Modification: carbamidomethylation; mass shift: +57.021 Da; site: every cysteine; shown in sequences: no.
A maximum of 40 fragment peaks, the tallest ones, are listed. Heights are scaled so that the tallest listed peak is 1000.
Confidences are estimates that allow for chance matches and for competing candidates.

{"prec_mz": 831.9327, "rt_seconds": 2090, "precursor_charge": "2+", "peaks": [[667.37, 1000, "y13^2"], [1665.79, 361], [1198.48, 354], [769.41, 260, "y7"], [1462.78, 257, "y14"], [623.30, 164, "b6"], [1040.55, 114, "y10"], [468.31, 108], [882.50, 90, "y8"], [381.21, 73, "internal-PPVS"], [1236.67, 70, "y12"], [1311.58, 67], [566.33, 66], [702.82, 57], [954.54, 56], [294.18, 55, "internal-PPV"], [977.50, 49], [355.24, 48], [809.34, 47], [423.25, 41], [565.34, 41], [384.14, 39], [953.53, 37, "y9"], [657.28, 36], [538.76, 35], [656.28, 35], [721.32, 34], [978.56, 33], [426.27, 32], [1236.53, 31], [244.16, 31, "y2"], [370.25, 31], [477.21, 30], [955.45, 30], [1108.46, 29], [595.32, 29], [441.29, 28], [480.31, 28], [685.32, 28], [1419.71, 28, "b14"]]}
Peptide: AEEPPVSALPGEELPK
Confidence: 99%
Competing matches: none found
Chemical formula: C74H119N17O26; Intensity explained: 55%; Bond coverage: 8 of 15; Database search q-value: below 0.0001; Source protein: Zinc-finger pilus regulatory protein ZitP (zitP, A0A0H3CAB7); Measured neutral mass: 1661.851 Da; Termini: one end was not made by the enzyme; Residues the ladder does not order: A1-E2, P5-V6, P10-L14, P15-K16

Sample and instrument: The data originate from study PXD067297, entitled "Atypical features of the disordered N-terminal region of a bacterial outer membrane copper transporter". The sample originates from Caulobacter vibrioides NA1000. Proteins were cut into peptides with trypsin. Measurements were performed with timsTOF Pro as the instrument.